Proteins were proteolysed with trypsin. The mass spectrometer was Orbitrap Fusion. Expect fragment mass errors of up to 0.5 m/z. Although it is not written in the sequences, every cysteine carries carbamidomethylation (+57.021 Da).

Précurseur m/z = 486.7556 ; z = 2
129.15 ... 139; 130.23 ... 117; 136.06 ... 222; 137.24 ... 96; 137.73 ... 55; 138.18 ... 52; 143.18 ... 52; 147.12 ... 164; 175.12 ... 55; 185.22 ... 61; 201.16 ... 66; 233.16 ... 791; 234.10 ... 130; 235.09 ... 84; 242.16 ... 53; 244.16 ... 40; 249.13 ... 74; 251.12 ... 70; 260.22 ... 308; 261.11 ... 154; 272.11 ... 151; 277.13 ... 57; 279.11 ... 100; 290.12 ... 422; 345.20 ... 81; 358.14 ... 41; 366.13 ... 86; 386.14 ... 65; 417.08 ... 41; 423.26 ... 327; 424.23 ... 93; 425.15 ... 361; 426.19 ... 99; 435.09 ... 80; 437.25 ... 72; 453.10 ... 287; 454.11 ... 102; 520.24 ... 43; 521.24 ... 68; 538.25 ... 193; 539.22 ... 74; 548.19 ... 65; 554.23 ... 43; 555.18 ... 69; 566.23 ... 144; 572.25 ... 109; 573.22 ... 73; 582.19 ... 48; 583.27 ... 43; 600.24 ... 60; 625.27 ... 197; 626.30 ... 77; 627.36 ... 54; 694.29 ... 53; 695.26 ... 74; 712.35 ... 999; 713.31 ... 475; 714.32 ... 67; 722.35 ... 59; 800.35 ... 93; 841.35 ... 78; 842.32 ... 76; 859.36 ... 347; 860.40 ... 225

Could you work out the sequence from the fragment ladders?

The neutral mass is 971.497 Da for the 2+ precursor at m/z 486.7556.

y fragments, read from the C-terminus, starting with one water and one proton (19.018):
y1 147.12: +128.10 = K/Q
y2 260.22: +113.10 = L/I
y3 423.26: +163.04 = Y
y4 538.25: +114.99 = D
y5 625.27: +87.02 = S
y6 712.35: +87.08 = S
y7 859.36: +147.01 = F
The whole peptide (MH+) lies 113.14 above the last y ion, matching L/I

Beginning at a proton (1.007), read the b ions from the N-terminus:
b2 261.11: +260.10 = a gap that fits E + M, or F + L/I, or L/I + M(+15.99), or P + Y (order open)
b4 435.09: +173.98 = maybe S + S

For the matched peptide, LFSSDYLK, the calculated mass is 971.496 Da. These steps cannot tell L from I or K from Q.

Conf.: high
Peak annotations: 129.15 y1-H2O | 136.06 imm(Y) | 147.12 y1 | 233.16 a2 | 242.16 y2-H2O | 260.22 y2 | 261.11 b2 | 423.26 y3 | 424.23 y3 isotope | 435.09 b4 | 520.24 y4-H2O | 521.24 y4-NH3 | 538.25 y4 | 539.22 y4 isotope | 625.27 y5 | 626.30 y5 isotope | 694.29 y6-H2O | 712.35 y6 | 841.35 y7-H2O | 859.36 y7 | 860.40 y7 isotope